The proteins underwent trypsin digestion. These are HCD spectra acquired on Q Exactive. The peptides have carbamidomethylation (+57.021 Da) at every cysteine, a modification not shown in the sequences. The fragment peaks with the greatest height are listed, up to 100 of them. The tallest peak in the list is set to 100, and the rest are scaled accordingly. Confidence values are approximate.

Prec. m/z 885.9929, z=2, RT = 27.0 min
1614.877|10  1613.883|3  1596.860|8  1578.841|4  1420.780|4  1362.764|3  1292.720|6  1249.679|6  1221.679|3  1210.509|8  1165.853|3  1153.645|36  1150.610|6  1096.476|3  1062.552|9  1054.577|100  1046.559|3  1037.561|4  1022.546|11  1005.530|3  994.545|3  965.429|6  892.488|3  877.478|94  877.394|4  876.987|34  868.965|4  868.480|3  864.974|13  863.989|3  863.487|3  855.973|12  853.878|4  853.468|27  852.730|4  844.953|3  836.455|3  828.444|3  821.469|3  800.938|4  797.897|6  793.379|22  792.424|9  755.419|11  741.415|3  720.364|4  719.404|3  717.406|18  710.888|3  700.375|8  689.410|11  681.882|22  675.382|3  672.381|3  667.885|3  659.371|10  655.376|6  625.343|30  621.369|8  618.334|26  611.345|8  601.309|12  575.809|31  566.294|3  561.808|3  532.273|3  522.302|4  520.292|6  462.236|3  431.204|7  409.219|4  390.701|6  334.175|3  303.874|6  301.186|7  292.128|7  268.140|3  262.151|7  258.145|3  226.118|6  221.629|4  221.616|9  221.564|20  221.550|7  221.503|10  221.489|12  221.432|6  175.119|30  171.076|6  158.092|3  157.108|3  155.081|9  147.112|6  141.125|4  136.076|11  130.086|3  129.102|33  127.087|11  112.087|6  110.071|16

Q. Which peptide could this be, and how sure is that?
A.
1) VAYQRVPAHQVLFSR | firm

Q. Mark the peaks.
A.
immonium H: 110.071
immonium R-NH3: 112.087
immonium Y: 136.076
y1-H2O: 157.108
y1-NH3: 158.092
y1: 175.119
y2: 262.151
internal YQ: 292.128
b3: 334.175
y3: 409.219
b4: 462.236
y4: 522.302
b10^2: 575.809
b5-NH3: 601.309
b5: 618.334
y5: 621.369
b11^2: 625.343
y11^2: 655.376
b12^2: 681.882
a6: 689.410
b6-NH3: 700.375
y12-NH3^2: 710.888
b6: 717.406
y12^2: 719.404
b13^2: 755.419
y13-NH3^2: 792.424
y13^2: 800.938
y14^2: 836.455
precursor-H2O^2: 876.987
precursor-NH3^2: 877.478
b9-NH3: 1005.530
b9: 1022.546
y9: 1054.577
b10: 1150.610
y10: 1153.645
a11: 1221.679
b11: 1249.679
y11-NH3: 1292.720
b12: 1362.764
y12-NH3: 1420.780
b14-H2O: 1578.841
b14: 1596.860

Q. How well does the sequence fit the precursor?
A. The theoretical value, m/z 885.9917, yields a relative error of +1.3 ppm.